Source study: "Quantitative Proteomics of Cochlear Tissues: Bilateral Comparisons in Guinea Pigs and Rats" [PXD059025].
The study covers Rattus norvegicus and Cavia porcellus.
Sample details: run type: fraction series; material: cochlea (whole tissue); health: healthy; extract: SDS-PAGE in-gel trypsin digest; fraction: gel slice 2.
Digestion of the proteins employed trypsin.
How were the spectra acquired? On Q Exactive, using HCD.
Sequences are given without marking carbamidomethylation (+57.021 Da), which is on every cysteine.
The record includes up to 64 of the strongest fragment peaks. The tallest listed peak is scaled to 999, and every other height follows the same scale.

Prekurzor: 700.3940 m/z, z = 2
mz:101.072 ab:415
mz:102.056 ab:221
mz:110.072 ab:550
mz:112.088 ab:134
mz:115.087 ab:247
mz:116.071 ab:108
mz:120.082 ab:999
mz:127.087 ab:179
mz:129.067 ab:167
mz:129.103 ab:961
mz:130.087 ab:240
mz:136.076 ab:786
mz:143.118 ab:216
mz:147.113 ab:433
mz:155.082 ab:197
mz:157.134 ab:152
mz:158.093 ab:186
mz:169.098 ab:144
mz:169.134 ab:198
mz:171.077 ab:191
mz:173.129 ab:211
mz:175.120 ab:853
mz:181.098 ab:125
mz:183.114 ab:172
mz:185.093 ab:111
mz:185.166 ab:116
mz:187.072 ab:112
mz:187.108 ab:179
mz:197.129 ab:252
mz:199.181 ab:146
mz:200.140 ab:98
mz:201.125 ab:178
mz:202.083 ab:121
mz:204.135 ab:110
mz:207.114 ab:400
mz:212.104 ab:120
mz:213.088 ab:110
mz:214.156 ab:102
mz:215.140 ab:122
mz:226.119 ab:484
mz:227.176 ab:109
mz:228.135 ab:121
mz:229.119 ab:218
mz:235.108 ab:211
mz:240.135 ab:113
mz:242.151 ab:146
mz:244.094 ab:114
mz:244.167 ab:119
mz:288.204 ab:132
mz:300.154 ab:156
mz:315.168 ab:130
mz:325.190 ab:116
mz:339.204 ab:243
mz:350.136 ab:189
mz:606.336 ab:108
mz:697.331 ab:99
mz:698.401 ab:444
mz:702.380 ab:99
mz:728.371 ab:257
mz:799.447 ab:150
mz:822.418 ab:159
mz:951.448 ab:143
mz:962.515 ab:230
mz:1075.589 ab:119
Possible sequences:
- VPQLYTPAGAQVR (secure, 99%)
PTMs: none; Monoisotopic mass: 1398.7619 Da; Bond coverage: 6 of 12; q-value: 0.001; Species: Cavia porcellus
Annotated peaks:
mz:101.072 ab:415 [imm(Q)]
mz:102.056 ab:221 [n/a]
mz:110.072 ab:550 [n/a]
mz:112.088 ab:134 [imm(R-NH3)]
mz:115.087 ab:247 [n/a]
mz:116.071 ab:108 [n/a]
mz:120.082 ab:999 [n/a]
mz:127.087 ab:179 [n/a]
mz:129.067 ab:167 [n/a]
mz:129.103 ab:961 [n/a]
mz:130.087 ab:240 [n/a]
mz:136.076 ab:786 [imm(Y)]
mz:143.118 ab:216 [n/a]
mz:147.113 ab:433 [n/a]
mz:155.082 ab:197 [n/a]
mz:157.134 ab:152 [n/a]
mz:158.093 ab:186 [y1-NH3]
mz:169.098 ab:144 [n/a]
mz:169.134 ab:198 [a2]
mz:171.077 ab:191 [n/a]
mz:173.129 ab:211 [n/a]
mz:175.120 ab:853 [y1]
mz:181.098 ab:125 [n/a]
mz:183.114 ab:172 [n/a]
mz:185.093 ab:111 [n/a]
mz:185.166 ab:116 [n/a]
mz:187.072 ab:112 [n/a]
mz:187.108 ab:179 [n/a]
mz:197.129 ab:252 [b2]
mz:199.181 ab:146 [n/a]
mz:200.140 ab:98 [n/a]
mz:201.125 ab:178 [n/a]
mz:202.083 ab:121 [n/a]
mz:204.135 ab:110 [n/a]
mz:207.114 ab:400 [n/a]
mz:212.104 ab:120 [n/a]
mz:213.088 ab:110 [n/a]
mz:214.156 ab:102 [n/a]
mz:215.140 ab:122 [n/a]
mz:226.119 ab:484 [internal PAG]
mz:227.176 ab:109 [n/a]
mz:228.135 ab:121 [n/a]
mz:229.119 ab:218 [n/a]
mz:235.108 ab:211 [n/a]
mz:240.135 ab:113 [n/a]
mz:242.151 ab:146 [n/a]
mz:244.094 ab:114 [n/a]
mz:244.167 ab:119 [n/a]
mz:288.204 ab:132 [n/a]
mz:300.154 ab:156 [n/a]
mz:315.168 ab:130 [n/a]
mz:325.190 ab:116 [b3]
mz:339.204 ab:243 [internal PQL]
mz:350.136 ab:189 [n/a]
mz:606.336 ab:108 [n/a]
mz:697.331 ab:99 [n/a]
mz:698.401 ab:444 [y7]
mz:702.380 ab:99 [b6]
mz:728.371 ab:257 [n/a]
mz:799.447 ab:150 [b7]
mz:822.418 ab:159 [n/a]
mz:951.448 ab:143 [n/a]
mz:962.515 ab:230 [y9]
mz:1075.589 ab:119 [y10]